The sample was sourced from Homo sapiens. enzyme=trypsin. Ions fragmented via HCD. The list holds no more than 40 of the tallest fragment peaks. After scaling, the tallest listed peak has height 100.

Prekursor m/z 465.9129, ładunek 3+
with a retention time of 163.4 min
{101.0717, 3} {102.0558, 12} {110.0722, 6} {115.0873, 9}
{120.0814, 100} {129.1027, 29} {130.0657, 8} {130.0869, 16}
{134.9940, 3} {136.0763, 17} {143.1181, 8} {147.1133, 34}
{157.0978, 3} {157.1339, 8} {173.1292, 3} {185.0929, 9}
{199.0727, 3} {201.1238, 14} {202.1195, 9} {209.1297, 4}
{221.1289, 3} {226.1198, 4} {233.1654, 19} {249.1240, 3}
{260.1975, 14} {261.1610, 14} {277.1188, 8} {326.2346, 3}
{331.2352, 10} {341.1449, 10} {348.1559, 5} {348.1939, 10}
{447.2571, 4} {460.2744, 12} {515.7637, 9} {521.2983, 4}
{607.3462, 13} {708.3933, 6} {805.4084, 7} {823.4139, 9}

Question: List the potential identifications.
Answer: FLSPQDTFEALK (near certain, 99%)

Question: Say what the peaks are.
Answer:
120.0814 → immonium F
147.1133 → y1
129.1027 → y1-H2O
233.1654 → a2
130.0869 → y1-NH3
260.1975 → y2
261.1610 → b2
201.1238 → internal LS
607.3462 → y5
460.2744 → y4
102.0558 → immonium E
348.1939 → b3
331.2352 → y3
341.1449 → internal PQD
185.0929 → internal SP
823.4139 → y7
515.7637 → y9-H2O^2
277.1188 → internal FE
805.4084 → y7-H2O
708.3933 → y6
348.1559 → internal FEA
226.1198 → internal PQ
157.0978 → internal SP-CO
101.0717 → immonium Q
221.1289 → internal TF-CO
249.1240 → internal TF
173.1292 → internal LS-CO

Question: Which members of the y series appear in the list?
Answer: y1, y2, y3, y4, y5, y6 and y7.

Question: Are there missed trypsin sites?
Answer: The peptide contains none.